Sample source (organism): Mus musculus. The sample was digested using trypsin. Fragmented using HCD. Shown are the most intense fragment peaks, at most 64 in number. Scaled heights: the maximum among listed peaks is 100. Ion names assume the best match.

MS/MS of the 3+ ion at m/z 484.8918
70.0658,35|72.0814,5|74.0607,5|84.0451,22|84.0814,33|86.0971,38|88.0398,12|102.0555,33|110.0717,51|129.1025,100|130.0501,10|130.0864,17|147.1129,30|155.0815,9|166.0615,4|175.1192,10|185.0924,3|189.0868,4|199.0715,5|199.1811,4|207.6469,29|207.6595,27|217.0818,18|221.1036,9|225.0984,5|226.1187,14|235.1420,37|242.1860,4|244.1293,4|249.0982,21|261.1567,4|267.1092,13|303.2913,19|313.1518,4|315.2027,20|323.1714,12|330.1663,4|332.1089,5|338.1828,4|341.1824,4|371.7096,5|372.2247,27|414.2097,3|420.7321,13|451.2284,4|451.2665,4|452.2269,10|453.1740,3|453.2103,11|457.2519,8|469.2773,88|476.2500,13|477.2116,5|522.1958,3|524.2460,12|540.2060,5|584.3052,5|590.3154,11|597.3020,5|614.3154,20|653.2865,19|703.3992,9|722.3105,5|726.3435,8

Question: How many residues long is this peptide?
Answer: 14 amino acid residues.

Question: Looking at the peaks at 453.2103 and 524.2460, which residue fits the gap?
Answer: They sit 71.0357 apart, and that matches alanine (A) (residue mass 71.0371).

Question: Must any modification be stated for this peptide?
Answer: The answer is no.

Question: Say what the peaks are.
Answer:
* 147.1129 = y1
* 74.0607 = y1++
* 315.2027 = y3
* 372.2247 = y4
* 469.2773 = y5
* 235.1420 = y5++
* 584.3052 = y6
* 338.1828 = b3
* 453.2103 = b4
* 524.2460 = b5
* 653.2865 = b6
* 129.1025 = y1-H2O
* 130.0864 = y1-NH3
* 722.3105 = b7-H2O
* 155.0815 = int. PG
* 189.0868 = int. ES-CO
* 199.0715 = int. ES-H2O
* 217.0818 = int. ES
* 225.0984 = int. SH
* 226.1187 = int. GPA
* 323.1714 = int. PGPA
* 332.1089 = int. SED
* 453.1740 = int. HDAE
* 70.0658 = immonium P
* 84.0451 = immonium E-H2O
* 84.0814 = immonium K-NH3
* 86.0971 = immonium L/I
* 88.0398 = immonium D
* 102.0555 = immonium E
* 110.0717 = immonium H

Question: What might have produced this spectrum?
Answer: LSHDAESEDPGPAK
Posterior probability: 99%
Other possibilities: none

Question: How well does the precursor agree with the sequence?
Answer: Theoretical m/z = 484.8916, thus error = +0.5 ppm.

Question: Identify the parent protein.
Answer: Ras-responsive element-binding protein 1 (Rreb1, Q3UH06), residues 174 to 187.

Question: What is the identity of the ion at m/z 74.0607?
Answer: m/z 74.0607: y1++, the last residue (K), charge 2+.

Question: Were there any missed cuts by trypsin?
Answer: There are none.